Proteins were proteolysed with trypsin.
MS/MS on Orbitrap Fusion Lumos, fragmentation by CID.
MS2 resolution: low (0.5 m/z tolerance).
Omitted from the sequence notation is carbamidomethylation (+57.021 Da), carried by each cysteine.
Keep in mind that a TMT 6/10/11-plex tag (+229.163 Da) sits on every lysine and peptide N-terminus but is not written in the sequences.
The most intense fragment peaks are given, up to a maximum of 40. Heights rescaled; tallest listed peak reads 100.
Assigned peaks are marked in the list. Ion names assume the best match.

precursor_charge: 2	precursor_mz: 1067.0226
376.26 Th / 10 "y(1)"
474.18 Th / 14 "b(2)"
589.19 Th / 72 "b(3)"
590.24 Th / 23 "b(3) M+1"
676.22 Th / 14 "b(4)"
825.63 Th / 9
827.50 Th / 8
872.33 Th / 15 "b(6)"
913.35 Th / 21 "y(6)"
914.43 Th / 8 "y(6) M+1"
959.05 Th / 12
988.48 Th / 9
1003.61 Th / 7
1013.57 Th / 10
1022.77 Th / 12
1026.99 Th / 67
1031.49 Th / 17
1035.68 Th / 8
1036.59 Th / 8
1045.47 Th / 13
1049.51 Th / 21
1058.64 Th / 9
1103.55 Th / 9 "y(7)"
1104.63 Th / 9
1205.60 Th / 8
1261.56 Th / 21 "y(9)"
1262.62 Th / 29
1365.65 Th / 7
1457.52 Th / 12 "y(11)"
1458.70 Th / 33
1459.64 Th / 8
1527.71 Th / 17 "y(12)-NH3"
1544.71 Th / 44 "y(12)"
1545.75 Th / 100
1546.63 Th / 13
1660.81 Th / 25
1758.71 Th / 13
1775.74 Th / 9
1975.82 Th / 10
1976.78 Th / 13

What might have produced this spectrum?
EDDSPVGTW[Trp->Kynurenin]SGTYEK [0.90]

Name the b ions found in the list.
b2, b3, b4 and b6.

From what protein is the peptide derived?
Placenta-expressed transcript 1 protein (Plet1, Q8VEN2), residues 80 to 94.

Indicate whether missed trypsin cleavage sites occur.
No site was missed.